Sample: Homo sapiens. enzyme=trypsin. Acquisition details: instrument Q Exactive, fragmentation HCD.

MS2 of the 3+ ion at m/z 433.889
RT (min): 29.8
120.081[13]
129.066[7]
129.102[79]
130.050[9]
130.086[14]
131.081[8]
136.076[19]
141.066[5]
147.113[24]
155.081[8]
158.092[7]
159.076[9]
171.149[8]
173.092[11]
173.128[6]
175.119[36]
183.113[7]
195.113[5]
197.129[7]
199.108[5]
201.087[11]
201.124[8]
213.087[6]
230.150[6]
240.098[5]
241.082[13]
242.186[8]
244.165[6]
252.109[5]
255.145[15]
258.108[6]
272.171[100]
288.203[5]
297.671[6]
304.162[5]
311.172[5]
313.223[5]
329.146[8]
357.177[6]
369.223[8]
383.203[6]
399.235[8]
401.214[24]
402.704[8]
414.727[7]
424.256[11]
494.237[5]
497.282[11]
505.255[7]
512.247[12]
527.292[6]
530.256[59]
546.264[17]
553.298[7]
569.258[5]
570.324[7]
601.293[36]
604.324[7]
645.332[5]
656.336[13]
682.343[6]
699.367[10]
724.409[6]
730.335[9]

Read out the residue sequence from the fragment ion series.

In neutral form, the 3+ precursor at m/z 433.889 has a mass of 1298.645 Da.

Here is the y series, read from the C-terminus and starting from water plus a proton (19.018):
y1 175.119: +156.101 = R
y2 272.171: +97.052 = P
y3 401.214: +129.043 = E
y4 530.256: +129.042 = E
y5 601.293: +71.037 = A
y6 730.335: +129.042 = E
MH+ minus the last y ion: 569.32 = a gap, left open

b-ion ladder, read starting at the N-terminus, from a single proton (1.007):
b2 242.186: +241.179 = a mass that would fit K + L/I
b3 313.223: +71.037 = A
b5 570.324: +257.101 = a mass that would fit A + W, or E + Q
b6 699.367: +129.043 = E

The steps fix <gap 241.179>A<gap 257.101>EAEEPR, where a mass stands for residues that they leave open.

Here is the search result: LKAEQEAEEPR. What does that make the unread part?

The gap of 241.179 is LK, calculated 241.179.
The gap of 257.101 is EQ, calculated 257.101.
Whole peptide: calculated 1298.647 Da, measured 1298.645.

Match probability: 0.98
Identified fragments: y1-NH3+ at 158.092; int AE-CO at 173.092; y1+ at 175.119; int AE at 201.087; int EQ-H2O at 240.098; b2+ at 242.186; y2-NH3+ at 255.145; int EQ at 258.108; y2+ at 272.171; b3+ at 313.223; int AEQ at 329.146; y3-H2O+ at 383.203; y3+ at 401.214; b4-H2O+ at 424.256; y4-H2O+ at 512.247; y4+ at 530.256; b5-NH3+ at 553.298; b5+ at 570.324; y5+ at 601.293; b6-NH3+ at 682.343; b6+ at 699.367; y6+ at 730.335